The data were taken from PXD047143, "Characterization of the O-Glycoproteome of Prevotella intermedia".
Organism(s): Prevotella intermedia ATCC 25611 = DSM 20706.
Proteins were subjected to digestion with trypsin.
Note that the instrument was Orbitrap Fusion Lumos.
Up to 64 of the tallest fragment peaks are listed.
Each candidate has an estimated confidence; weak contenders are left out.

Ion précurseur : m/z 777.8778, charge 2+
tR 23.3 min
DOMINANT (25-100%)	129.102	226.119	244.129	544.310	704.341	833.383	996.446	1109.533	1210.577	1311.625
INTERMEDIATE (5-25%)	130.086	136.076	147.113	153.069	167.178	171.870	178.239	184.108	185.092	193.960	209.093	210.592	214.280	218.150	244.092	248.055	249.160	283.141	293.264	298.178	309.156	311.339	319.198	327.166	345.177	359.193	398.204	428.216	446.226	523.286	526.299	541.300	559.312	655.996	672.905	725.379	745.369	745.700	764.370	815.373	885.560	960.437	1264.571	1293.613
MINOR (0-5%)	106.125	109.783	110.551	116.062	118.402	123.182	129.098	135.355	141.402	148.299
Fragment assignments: 129.102 is y1-H2O, 130.086 is y1-NH3, 136.076 is imm Y, 147.113 is y1, 218.150 is y2, 226.119 is b2-H2O, 244.129 is b2, 319.198 is y3, 327.166 is b3-H2O, 345.177 is b3, 398.204 is int(PQTA), 428.216 is b4-H2O, 446.226 is b4, 526.299 is y5-H2O, 541.300 is b5-H2O, 544.310 is y5, 559.312 is b5, 704.341 is y6, 815.373 is y7-H2O, 833.383 is y7, 996.446 is y8, 1109.533 is y9, 1210.577 is y10, 1293.613 is y11-H2O, 1311.625 is y11
ID: DKTTLYEC(cam)PQTAK [0.99]
Modifications: carbamidomethylation on C8; Chemical formula: C66H107N17O24S; Theoretical neutral mass: 1553.7396 Da; Explained intensity: 71%; Precursor neutral mass: 1553.741 Da